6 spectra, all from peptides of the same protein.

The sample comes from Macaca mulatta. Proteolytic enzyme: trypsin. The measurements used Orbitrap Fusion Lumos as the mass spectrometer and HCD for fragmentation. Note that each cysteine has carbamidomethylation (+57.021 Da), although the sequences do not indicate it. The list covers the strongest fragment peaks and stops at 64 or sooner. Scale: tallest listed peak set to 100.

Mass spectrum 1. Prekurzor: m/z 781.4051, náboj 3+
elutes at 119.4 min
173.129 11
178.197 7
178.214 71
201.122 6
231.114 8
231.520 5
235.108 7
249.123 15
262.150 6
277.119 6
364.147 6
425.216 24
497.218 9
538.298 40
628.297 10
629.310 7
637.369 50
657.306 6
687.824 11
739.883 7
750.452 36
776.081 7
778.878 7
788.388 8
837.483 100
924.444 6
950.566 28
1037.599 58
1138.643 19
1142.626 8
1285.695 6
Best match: EFTHLGKEDFTSLSLVLYSR
Probability correct: 99%
Other contenders: nothing close
Ion assignments:
173.129 11 internal SL-CO
178.197 7 unassigned
178.214 71 unassigned
201.122 6 internal SL
231.114 8 unassigned
231.520 5 unassigned
235.108 7 unassigned
249.123 15 a2
262.150 6 y2
277.119 6 b2
364.147 6 internal DFT
425.216 24 y3
497.218 9 b4-H2O
538.298 40 y4
628.297 10 unassigned
629.310 7 unassigned
637.369 50 y5
657.306 6 unassigned
687.824 11 b12-H2O²⁺
739.883 7 unassigned
750.452 36 y6
776.081 7 unassigned
778.878 7 unassigned
788.388 8 unassigned
837.483 100 y7
924.444 6 b8-H2O
950.566 28 y8
1037.599 58 y9
1138.643 19 y10
1142.626 8 unassigned
1285.695 6 unassigned

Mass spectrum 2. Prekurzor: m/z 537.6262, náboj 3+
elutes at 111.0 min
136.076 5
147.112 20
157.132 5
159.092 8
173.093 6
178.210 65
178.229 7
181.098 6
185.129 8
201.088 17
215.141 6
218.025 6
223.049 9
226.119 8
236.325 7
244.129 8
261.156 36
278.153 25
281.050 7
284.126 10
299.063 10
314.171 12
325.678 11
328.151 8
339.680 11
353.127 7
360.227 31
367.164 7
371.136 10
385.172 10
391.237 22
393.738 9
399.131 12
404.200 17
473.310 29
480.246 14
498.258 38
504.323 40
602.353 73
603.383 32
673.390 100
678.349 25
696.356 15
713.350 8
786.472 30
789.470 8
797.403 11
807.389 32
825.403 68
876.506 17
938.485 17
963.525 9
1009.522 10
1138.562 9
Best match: LPDATPTELAELVNK
Probability correct: 95%
Other contenders: nothing close
Ion assignments:
136.076 5 unassigned
147.112 20 y1
157.132 5 internal LA-CO
159.092 8 unassigned
173.093 6 internal AT
178.210 65 unassigned
178.229 7 unassigned
181.098 6 unassigned
185.129 8 internal LA
201.088 17 internal AE
215.141 6 unassigned
218.025 6 unassigned
223.049 9 unassigned
226.119 8 unassigned
236.325 7 unassigned
244.129 8 y2-NH3
261.156 36 y2
278.153 25 unassigned
281.050 7 unassigned
284.126 10 internal PDA
299.063 10 unassigned
314.171 12 internal ELA
325.678 11 unassigned
328.151 8 internal PTE
339.680 11 unassigned
353.127 7 unassigned
360.227 31 y3
367.164 7 unassigned
371.136 10 unassigned
385.172 10 internal PDAT
391.237 22 unassigned
393.738 9 y7²⁺
399.131 12 unassigned
404.200 17 unassigned
473.310 29 y4
480.246 14 b5-H2O
498.258 38 b5
504.323 40 unassigned
602.353 73 y5
603.383 32 unassigned
673.390 100 y6
678.349 25 b7-H2O
696.356 15 b7
713.350 8 unassigned
786.472 30 y7
789.470 8 unassigned
797.403 11 a8
807.389 32 b8-H2O
825.403 68 b8
876.506 17 unassigned
938.485 17 b9
963.525 9 unassigned
1009.522 10 b10
1138.562 9 b11

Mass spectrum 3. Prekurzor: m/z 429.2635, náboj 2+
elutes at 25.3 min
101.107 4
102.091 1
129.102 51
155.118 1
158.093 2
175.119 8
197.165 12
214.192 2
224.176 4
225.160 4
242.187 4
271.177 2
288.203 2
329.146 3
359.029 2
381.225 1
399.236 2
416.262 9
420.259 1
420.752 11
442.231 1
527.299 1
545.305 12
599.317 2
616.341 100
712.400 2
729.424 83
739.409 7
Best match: KLAEQLR
Probability correct: 99%
Other contenders: nothing close
Ion assignments:
101.107 4 a1
102.091 1 unassigned
129.102 51 unassigned
155.118 1 unassigned
158.093 2 y1-NH3
175.119 8 y1
197.165 12 unassigned
214.192 2 a2
224.176 4 b2-H2O
225.160 4 b2-NH3
242.187 4 b2
271.177 2 y2-NH3
288.203 2 y2
329.146 3 internal AEQ
359.029 2 unassigned
381.225 1 unassigned
399.236 2 y3-NH3
416.262 9 y3
420.259 1 precursor-H2O²⁺
420.752 11 precursor-NH3²⁺
442.231 1 internal LAEQ
527.299 1 y4-H2O
545.305 12 y4
599.317 2 y5-NH3
616.341 100 y5
712.400 2 y6-NH3
729.424 83 y6
739.409 7 unassigned

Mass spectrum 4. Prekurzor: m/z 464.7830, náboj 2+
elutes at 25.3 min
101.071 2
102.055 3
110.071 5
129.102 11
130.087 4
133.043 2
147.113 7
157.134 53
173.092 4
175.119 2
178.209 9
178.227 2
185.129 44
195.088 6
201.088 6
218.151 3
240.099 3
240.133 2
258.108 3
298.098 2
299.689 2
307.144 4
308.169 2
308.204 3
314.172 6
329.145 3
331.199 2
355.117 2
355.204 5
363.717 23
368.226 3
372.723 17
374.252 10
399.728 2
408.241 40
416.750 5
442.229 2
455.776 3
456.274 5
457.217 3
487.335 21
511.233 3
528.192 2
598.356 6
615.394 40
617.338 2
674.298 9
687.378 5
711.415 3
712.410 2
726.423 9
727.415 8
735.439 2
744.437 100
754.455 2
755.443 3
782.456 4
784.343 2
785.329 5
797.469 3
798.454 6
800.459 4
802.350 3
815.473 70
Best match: LAEQLRAK
Probability correct: 99%
Other contenders: nothing close
Ion assignments:
101.071 2 Q immonium
102.055 3 E immonium
110.071 5 unassigned
129.102 11 y1-H2O
130.087 4 y1-NH3
133.043 2 unassigned
147.113 7 y1
157.134 53 a2
173.092 4 internal AE-CO
175.119 2 unassigned
178.209 9 unassigned
178.227 2 unassigned
185.129 44 b2
195.088 6 unassigned
201.088 6 internal AE
218.151 3 y2
240.099 3 internal EQ-H2O
240.133 2 unassigned
258.108 3 internal EQ
298.098 2 unassigned
299.689 2 y5-NH3²⁺
307.144 4 unassigned
308.169 2 unassigned
308.204 3 y5²⁺
314.172 6 b3
329.145 3 internal AEQ
331.199 2 unassigned
355.117 2 unassigned
355.204 5 unassigned
363.717 23 y6-H2O²⁺
368.226 3 unassigned
372.723 17 y6²⁺
374.252 10 y3
399.728 2 y7-NH3²⁺
408.241 40 y7²⁺
416.750 5 unassigned
442.229 2 b4
455.776 3 precursor-H2O²⁺
456.274 5 precursor-NH3²⁺
457.217 3 unassigned
487.335 21 y4
511.233 3 unassigned
528.192 2 unassigned
598.356 6 unassigned
615.394 40 y5
617.338 2 unassigned
674.298 9 unassigned
687.378 5 unassigned
711.415 3 b6
712.410 2 unassigned
726.423 9 y6-H2O
727.415 8 y6-NH3
735.439 2 unassigned
744.437 100 y6
754.455 2 a7
755.443 3 unassigned
782.456 4 b7
784.343 2 unassigned
785.329 5 unassigned
797.469 3 y7-H2O
798.454 6 y7-NH3
800.459 4 unassigned
802.350 3 unassigned
815.473 70 y7
Likely co-fragmented peptide: KQYGFCK (2+, m/z 465.73): 307.144 y2, 511.233 y4, 674.298 y5, 784.343 b6, 802.350 y6

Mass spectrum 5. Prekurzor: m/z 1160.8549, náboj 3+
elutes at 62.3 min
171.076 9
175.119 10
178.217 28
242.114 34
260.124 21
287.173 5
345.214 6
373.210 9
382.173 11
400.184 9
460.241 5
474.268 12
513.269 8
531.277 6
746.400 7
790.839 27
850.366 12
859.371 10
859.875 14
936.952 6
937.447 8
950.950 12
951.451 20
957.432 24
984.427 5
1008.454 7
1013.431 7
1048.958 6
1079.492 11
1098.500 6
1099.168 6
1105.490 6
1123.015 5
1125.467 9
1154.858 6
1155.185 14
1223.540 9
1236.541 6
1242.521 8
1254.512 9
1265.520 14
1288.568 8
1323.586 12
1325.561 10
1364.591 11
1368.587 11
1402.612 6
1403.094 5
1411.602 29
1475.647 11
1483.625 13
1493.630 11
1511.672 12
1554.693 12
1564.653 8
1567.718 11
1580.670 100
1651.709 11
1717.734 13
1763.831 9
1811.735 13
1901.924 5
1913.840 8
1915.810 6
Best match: TSALSAKSCESNSPFPVHPGTAECCTTEGLER
Probability correct: 99%
Other contenders: nothing close
Ion assignments:
171.076 9 b2-H2O
175.119 10 y1
178.217 28 unassigned
242.114 34 b3-H2O
260.124 21 b3
287.173 5 internal SAK
345.214 6 a4
373.210 9 b4
382.173 11 unassigned
400.184 9 unassigned
460.241 5 b5
474.268 12 y4
513.269 8 b6-H2O
531.277 6 b6
746.400 7 b8
790.839 27 y14²⁺
850.366 12 y15-H2O²⁺
859.371 10 y15²⁺
859.875 14 y15²⁺ M+1
936.952 6 unassigned
937.447 8 unassigned
950.950 12 b18²⁺
951.451 20 b18²⁺ M+1
957.432 24 y17²⁺
984.427 5 unassigned
1008.454 7 unassigned
1013.431 7 unassigned
1048.958 6 unassigned
1079.492 11 y19²⁺
1098.500 6 unassigned
1099.168 6 unassigned
1105.490 6 b11-NH3
1123.015 5 y20²⁺
1125.467 9 y9
1154.858 6 precursor-H2O³⁺
1155.185 14 precursor-NH3³⁺
1223.540 9 y22²⁺
1236.541 6 b12
1242.521 8 unassigned
1254.512 9 y10
1265.520 14 unassigned
1288.568 8 unassigned
1323.586 12 b13
1325.561 10 y11
1364.591 11 unassigned
1368.587 11 unassigned
1402.612 6 b14-H2O
1403.094 5 y25-NH3²⁺
1411.602 29 y25²⁺
1475.647 11 y26²⁺
1483.625 13 y13
1493.630 11 unassigned
1511.672 12 unassigned
1554.693 12 y28²⁺
1564.653 8 unassigned
1567.718 11 b15
1580.670 100 y14
1651.709 11 unassigned
1717.734 13 y15
1763.831 9 b17
1811.735 13 unassigned
1901.924 5 unassigned
1913.840 8 y17
1915.810 6 unassigned

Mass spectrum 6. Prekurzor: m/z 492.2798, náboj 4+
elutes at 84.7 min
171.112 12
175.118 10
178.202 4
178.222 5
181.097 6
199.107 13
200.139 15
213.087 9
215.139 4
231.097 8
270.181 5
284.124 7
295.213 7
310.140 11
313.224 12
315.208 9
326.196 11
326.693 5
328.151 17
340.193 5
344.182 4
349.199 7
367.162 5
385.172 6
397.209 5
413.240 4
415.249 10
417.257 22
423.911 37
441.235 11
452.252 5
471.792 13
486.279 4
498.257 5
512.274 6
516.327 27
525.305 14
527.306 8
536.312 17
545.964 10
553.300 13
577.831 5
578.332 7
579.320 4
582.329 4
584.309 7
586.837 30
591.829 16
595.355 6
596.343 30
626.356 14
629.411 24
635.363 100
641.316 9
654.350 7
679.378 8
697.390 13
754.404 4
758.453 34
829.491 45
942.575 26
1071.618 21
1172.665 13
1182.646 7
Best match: AKLPDATPTELAELVNKR
Probability correct: 99%
Other contenders: nothing close
Ion assignments:
171.112 12 internal TP-CO
175.118 10 y1
178.202 4 unassigned
178.222 5 unassigned
181.097 6 internal TP-H2O
199.107 13 internal TP
200.139 15 b2
213.087 9 internal PD
215.139 4 unassigned
231.097 8 internal TE
270.181 5 unassigned
284.124 7 internal PDA
295.213 7 b3-H2O
310.140 11 internal PTE-H2O
313.224 12 b3
315.208 9 y5²⁺
326.196 11 unassigned
326.693 5 unassigned
328.151 17 internal PTE
340.193 5 b7-H2O²⁺
344.182 4 internal TEL
349.199 7 b7²⁺
367.162 5 unassigned
385.172 6 internal PDAT
397.209 5 internal LPDA
413.240 4 internal AELV
415.249 10 y7²⁺
417.257 22 y3
423.911 37 y11³⁺
441.235 11 internal PTEL
452.252 5 unassigned
471.792 13 y8²⁺
486.279 4 unassigned
498.257 5 unassigned
512.274 6 internal PTELA
516.327 27 y4
525.305 14 b5
527.306 8 y9-H2O²⁺
536.312 17 y9²⁺
545.964 10 unassigned
553.300 13 unassigned
577.831 5 y10-H2O²⁺
578.332 7 b6-H2O
579.320 4 b6-NH3
582.329 4 unassigned
584.309 7 unassigned
586.837 30 y10²⁺
591.829 16 unassigned
595.355 6 unassigned
596.343 30 b6
626.356 14 y11-H2O²⁺
629.411 24 y5
635.363 100 y11²⁺
641.316 9 internal PTELAE
654.350 7 unassigned
679.378 8 b7-H2O
697.390 13 b7
754.404 4 unassigned
758.453 34 y6
829.491 45 y7
942.575 26 y8
1071.618 21 y9
1172.665 13 y10
1182.646 7 unassigned

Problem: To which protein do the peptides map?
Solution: Vitamin D-binding protein (GC, F6WR51).

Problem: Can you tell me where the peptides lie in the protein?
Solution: EFTHLGKEDFTSLSLVLYSR (47-66), TSALSAKSCESNSPFPVHPGTAECCTTEGLER (104-135), KLAEQLR (437-443), LAEQLRAK (438-445), AKLPDATPTELAELVNKR (444-461), LPDATPTELAELVNK (446-460).

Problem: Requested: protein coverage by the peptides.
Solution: They account for 77 of the protein's 509 residues (15%).